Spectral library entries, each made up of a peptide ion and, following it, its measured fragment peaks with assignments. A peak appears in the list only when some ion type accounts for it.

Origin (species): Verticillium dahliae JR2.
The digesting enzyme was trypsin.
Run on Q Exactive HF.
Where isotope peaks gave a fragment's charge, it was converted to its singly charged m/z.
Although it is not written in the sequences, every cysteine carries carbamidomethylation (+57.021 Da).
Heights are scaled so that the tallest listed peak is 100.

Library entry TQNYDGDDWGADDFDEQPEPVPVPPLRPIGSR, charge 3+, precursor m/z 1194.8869
250.119 15 internal NY-CO
278.114 9 internal NY
326.145 3 b3-H2O+
327.131 12 b3-NH3+
344.158 36 b3+
393.141 8 internal NYD
479.226 9 a4+
507.217 7 b4+
529.309 9 y5+
605.225 5 b5-NH3+
622.244 7 b5+
895.545 4 y8+
975.575 23 y9-NH3+
992.029 5 y18++
992.600 100 y9+
1171.687 7 y11-NH3+
1188.721 71 y11+
1384.843 36 y13+
1610.943 44 y15+
1620.260 4 y29++
1850.019 6 y17-H2O+
1868.038 42 y17+
2130.138 29 y19+
2245.158 35 y20+
2360.176 8 y21+
2488.262 50 y23+
2674.317 35 y24+
2789.333 33 y25+
2961.385 34 y27+
3076.398 25 y28+
3239.472 11 y29+
Confidence: 99%

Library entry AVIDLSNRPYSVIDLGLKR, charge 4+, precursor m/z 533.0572
169.098 5 internal SV-H2O
171.113 56 b2+
173.130 4 internal LS-CO
175.119 57 y1+
183.112 21 internal LS-H2O
187.108 7 internal SV
201.124 73 internal LS
229.119 49 internal ID
237.164 5 y4++
284.197 4 b3+
286.188 3 y2-NH3+
328.186 3 internal VID
416.298 3 y3+
417.225 3 internal RPY
473.320 67 y4+
586.402 100 y5+
701.430 99 y6+
809.455 20 y14++
814.514 50 y7+
1000.612 3 y9+
1730.987 33 y15+
1846.016 26 y16+
Confidence: 99%

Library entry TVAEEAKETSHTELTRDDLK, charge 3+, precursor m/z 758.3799
173.093 7 internal AE-CO
173.129 100 a2+
200.139 1 internal AK
201.088 12 internal AE
201.123 32 b2+
242.185 1 y2-H2O+
254.150 2 b3-H2O+
260.197 31 y2+
272.160 10 b3+
300.155 1 internal VAE
330.129 8 internal AEE
375.224 3 y3+
401.163 2 internal AEEA
512.233 1 b5-H2O+
530.242 1 b5+
583.274 1 b6-H2O+
601.281 1 b6+
691.669 1 y18+++
747.404 3 y6+
772.883 1 y13++
836.920 1 y14++
860.477 4 y7+
872.435 2 y15++
927.955 1 y16-H2O++
936.971 2 y16++
941.466 1 b9-H2O+
989.520 6 y8+
992.979 1 y17-NH3++
1001.485 3 y17++
1028.001 1 y18-H2O++
1028.486 2 b10-H2O+
1090.584 8 y9+
1227.622 1 y10+
1314.650 2 y11+
1413.625 1 b13+
2013.930 6 b18+
2073.005 23 y18+
Confidence: 99%